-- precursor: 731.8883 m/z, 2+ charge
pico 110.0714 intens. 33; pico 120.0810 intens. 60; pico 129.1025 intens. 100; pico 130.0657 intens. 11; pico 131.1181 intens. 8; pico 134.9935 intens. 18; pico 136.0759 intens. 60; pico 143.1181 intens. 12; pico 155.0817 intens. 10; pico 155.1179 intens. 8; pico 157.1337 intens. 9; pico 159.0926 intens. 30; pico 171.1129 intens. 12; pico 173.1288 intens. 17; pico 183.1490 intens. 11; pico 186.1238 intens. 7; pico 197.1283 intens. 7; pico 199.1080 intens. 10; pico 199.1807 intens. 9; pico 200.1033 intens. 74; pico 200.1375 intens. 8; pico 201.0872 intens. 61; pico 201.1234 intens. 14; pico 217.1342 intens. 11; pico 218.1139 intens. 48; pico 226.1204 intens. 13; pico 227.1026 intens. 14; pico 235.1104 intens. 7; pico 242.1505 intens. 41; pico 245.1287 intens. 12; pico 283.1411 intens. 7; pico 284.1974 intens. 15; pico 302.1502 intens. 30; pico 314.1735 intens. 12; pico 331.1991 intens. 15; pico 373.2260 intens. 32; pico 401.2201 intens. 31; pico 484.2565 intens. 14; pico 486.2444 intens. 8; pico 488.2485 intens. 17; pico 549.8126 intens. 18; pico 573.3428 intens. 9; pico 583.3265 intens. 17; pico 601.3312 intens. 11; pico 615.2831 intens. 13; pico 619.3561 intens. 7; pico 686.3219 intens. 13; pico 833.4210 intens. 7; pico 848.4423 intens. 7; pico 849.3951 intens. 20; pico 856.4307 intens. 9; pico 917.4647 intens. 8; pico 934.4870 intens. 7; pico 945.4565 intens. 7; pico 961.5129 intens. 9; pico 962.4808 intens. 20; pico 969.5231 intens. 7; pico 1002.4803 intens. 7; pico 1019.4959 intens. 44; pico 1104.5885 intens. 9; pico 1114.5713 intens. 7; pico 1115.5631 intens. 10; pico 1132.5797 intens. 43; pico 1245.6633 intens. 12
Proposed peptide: GNKWEAYLGLLQA (almost certain)
Formula: C68H103N17O19; Calculated monoisotopic mass: 1461.7616 Da; Precursor error: +0.3 ppm; Backbone bonds with an ion: 8 of 12; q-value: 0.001; Protein's organism: Homo sapiens; Precursor neutral mass: 1461.762 Da; Stretches of unproven order: G1-W4, Q12-A13
Fragment annotation: 136.0759 -> Imm-Y; 159.0926 -> Imm-W; 200.1033 -> y2-H2O; 201.0872 -> y2-NH3; 218.1139 -> y2; 283.1411 -> b3-NH3; 284.1974 -> LGL internal; 314.1735 -> y3-NH3; 331.1991 -> y3; 486.2444 -> b4; 615.2831 -> b5; 686.3219 -> b6; 849.3951 -> b7; 945.4565 -> b8-NH3; 962.4808 -> b8; 1002.4803 -> b9-NH3; 1019.4959 -> b9; 1104.5885 -> a10; 1114.5713 -> b10-H2O; 1115.5631 -> b10-NH3; 1132.5797 -> b10; 1245.6633 -> b11

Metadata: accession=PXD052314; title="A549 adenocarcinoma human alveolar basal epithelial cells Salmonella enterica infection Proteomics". Species in the dataset: Escherichia coli and Homo sapiens. These peptides were analyzed without prior protease digestion. The instrument in this experiment was Orbitrap Exploris 480; ions were fragmented by HCD.